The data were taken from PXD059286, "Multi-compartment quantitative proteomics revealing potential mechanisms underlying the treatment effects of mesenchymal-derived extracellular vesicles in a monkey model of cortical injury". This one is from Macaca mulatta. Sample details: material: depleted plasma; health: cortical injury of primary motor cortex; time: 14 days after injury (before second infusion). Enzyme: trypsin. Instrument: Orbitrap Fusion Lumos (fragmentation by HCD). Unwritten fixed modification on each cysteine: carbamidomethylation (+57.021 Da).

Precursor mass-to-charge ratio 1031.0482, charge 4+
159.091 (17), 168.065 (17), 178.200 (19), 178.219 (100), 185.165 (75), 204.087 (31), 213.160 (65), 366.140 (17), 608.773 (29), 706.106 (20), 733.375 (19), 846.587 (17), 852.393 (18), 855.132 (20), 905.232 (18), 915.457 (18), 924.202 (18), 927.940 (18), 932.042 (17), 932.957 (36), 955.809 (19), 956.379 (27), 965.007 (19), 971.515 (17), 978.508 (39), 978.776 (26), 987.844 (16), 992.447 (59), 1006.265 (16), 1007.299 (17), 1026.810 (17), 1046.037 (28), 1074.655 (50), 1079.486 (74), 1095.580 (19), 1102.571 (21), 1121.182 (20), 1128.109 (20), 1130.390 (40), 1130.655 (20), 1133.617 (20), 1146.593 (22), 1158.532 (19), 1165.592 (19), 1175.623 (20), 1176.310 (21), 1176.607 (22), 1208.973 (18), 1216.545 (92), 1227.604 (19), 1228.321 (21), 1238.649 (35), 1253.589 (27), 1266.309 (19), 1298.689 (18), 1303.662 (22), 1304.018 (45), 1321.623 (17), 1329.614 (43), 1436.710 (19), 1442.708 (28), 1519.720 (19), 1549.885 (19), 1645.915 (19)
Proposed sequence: VLLDGVQNPRPEDLVGKSLYVSVTVILHSGSDMVQAER, good, 90%
Modifications: none
Elemental formula: C180H298N50O58S
Calculated mass: 4120.1627 Da
Mass error: +0.2 ppm
Explained intensity: 36%
Neutral mass: 4120.164 Da
Residues whose order the peaks leave open: V1-L2, L3-V6, Q7-V15, G16-S18, Y20-V25, G30-D32, M33-R38
Peak assignments:
159.091 17 unassigned
168.065 17 unassigned
178.200 19 unassigned
178.219 100 unassigned
185.165 75 a2
204.087 31 unassigned
213.160 65 b2
366.140 17 unassigned
608.773 29 y11++
706.106 20 unassigned
733.375 19 y6
846.587 17 unassigned
852.393 18 unassigned
855.132 20 unassigned
905.232 18 unassigned
915.457 18 unassigned
924.202 18 unassigned
927.940 18 unassigned
932.042 17 unassigned
932.957 36 unassigned
955.809 19 unassigned
956.379 27 unassigned
965.007 19 unassigned
971.515 17 unassigned
978.508 39 unassigned
978.776 26 unassigned
987.844 16 unassigned
992.447 59 y9
1006.265 16 unassigned
1007.299 17 unassigned
1026.810 17 precursor-NH3++++
1046.037 28 y19++
1074.655 50 unassigned
1079.486 74 y10
1095.580 19 unassigned
1102.571 21 y20++
1121.182 20 unassigned
1128.109 20 unassigned
1130.390 40 unassigned
1130.655 20 unassigned
1133.617 20 unassigned
1146.593 22 unassigned
1158.532 19 unassigned
1165.592 19 unassigned
1175.623 20 y32+++
1176.310 21 unassigned
1176.607 22 unassigned
1208.973 18 unassigned
1216.545 92 y11
1227.604 19 unassigned
1228.321 21 unassigned
1238.649 35 y23++
1253.589 27 unassigned
1266.309 19 unassigned
1298.689 18 unassigned
1303.662 22 y36+++
1304.018 45 unassigned
1321.623 17 unassigned
1329.614 43 y12
1436.710 19 unassigned
1442.708 28 y13
1519.720 19 unassigned
1549.885 19 unassigned
1645.915 19 b15